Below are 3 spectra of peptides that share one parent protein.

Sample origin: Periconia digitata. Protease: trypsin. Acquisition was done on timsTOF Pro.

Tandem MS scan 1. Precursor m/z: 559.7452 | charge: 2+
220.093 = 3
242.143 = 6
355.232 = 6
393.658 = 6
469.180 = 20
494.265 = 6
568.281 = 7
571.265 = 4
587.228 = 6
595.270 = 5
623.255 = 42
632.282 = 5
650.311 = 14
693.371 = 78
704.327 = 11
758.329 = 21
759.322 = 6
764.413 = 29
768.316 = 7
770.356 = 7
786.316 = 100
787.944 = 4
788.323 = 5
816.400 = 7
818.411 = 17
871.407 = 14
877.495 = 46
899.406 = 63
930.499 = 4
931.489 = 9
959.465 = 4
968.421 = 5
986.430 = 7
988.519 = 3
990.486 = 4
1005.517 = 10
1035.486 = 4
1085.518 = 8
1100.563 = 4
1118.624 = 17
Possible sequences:
  HMAEPGYLSN: 98%
Peaks accounted for:
220.093 = 3 y2
242.143 = 6 none
355.232 = 6 none
393.658 = 6 b7(2+)
469.180 = 20 b4
494.265 = 6 none
568.281 = 7 none
571.265 = 4 none
587.228 = 6 none
595.270 = 5 none
623.255 = 42 b6
632.282 = 5 none
650.311 = 14 y6
693.371 = 78 none
704.327 = 11 none
758.329 = 21 none
759.322 = 6 none
764.413 = 29 none
768.316 = 7 b7-H2O
770.356 = 7 none
786.316 = 100 b7
787.944 = 4 none
788.323 = 5 none
816.400 = 7 none
818.411 = 17 none
871.407 = 14 a8
877.495 = 46 none
899.406 = 63 b8
930.499 = 4 none
931.489 = 9 none
959.465 = 4 none
968.421 = 5 b9-H2O
986.430 = 7 b9
988.519 = 3 none
990.486 = 4 none
1005.517 = 10 none
1035.486 = 4 none
1085.518 = 8 none
1100.563 = 4 none
1118.624 = 17 none

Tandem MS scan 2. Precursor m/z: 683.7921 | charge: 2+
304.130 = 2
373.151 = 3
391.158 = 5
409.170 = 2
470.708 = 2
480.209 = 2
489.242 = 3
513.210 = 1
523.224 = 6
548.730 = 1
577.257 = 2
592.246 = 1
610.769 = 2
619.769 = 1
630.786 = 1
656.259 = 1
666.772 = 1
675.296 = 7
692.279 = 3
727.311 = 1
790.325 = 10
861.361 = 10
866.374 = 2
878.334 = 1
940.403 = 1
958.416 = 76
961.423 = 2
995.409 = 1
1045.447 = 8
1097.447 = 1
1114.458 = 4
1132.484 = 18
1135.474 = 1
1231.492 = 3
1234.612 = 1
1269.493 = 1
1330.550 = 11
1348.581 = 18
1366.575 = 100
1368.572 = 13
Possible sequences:
  FSSSPADGEEQGR: 99%
Peaks accounted for:
304.130 = 2 b3-H2O
373.151 = 3 none
391.158 = 5 b4-H2O
409.170 = 2 b4
470.708 = 2 y9-H2O(2+)
480.209 = 2 none
489.242 = 3 y4
513.210 = 1 none
523.224 = 6 y10(2+)
548.730 = 1 none
577.257 = 2 b6
592.246 = 1 none
610.769 = 2 none
619.769 = 1 none
630.786 = 1 none
656.259 = 1 none
666.772 = 1 none
675.296 = 7 y6
692.279 = 3 b7
727.311 = 1 none
790.325 = 10 y7
861.361 = 10 y8
866.374 = 2 none
878.334 = 1 b9
940.403 = 1 y9-H2O
958.416 = 76 y9
961.423 = 2 none
995.409 = 1 none
1045.447 = 8 y10
1097.447 = 1 none
1114.458 = 4 y11-H2O
1132.484 = 18 y11
1135.474 = 1 b11
1231.492 = 3 none
1234.612 = 1 none
1269.493 = 1 none
1330.550 = 11 none
1348.581 = 18 none
1366.575 = 100 parent
1368.572 = 13 none

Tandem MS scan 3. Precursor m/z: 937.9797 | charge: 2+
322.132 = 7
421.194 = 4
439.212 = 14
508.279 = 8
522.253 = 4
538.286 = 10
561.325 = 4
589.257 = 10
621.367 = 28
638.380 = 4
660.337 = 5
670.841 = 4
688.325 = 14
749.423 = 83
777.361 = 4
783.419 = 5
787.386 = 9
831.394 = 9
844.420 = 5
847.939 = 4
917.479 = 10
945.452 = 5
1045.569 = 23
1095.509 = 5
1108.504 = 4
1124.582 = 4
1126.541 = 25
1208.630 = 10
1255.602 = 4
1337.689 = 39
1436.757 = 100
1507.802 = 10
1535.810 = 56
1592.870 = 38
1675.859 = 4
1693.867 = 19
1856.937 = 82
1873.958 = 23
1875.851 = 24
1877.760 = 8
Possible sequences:
  HASLVIQPAQYEVVGTY: 99%
Peaks accounted for:
322.132 = 7 y3-H2O
421.194 = 4 none
439.212 = 14 y4
508.279 = 8 b5
522.253 = 4 none
538.286 = 10 y5
561.325 = 4 none
589.257 = 10 internal PAQYE
621.367 = 28 b6
638.380 = 4 none
660.337 = 5 b12-H2O(2+)
670.841 = 4 none
688.325 = 14 internal PAQYEV
749.423 = 83 b7
777.361 = 4 none
783.419 = 5 none
787.386 = 9 none
831.394 = 9 none
844.420 = 5 none
847.939 = 4 none
917.479 = 10 none
945.452 = 5 none
1045.569 = 23 b10
1095.509 = 5 none
1108.504 = 4 y10-H2O
1124.582 = 4 none
1126.541 = 25 y10
1208.630 = 10 b11
1255.602 = 4 none
1337.689 = 39 b12
1436.757 = 100 b13
1507.802 = 10 none
1535.810 = 56 b14
1592.870 = 38 b15
1675.859 = 4 b16-H2O
1693.867 = 19 b16
1856.937 = 82 none
1873.958 = 23 none
1875.851 = 24 none
1877.760 = 8 none

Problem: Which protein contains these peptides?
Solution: nitric oxide dioxygenase (PDIGIT_LOCUS3741, A0A9W4U6J2).

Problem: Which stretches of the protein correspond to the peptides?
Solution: HASLVIQPAQYEVVGTY (90-106), HMAEPGYLSN (244-253), FSSSPADGEEQGR (348-360).

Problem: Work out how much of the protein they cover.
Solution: 40 of 426 residues (9%).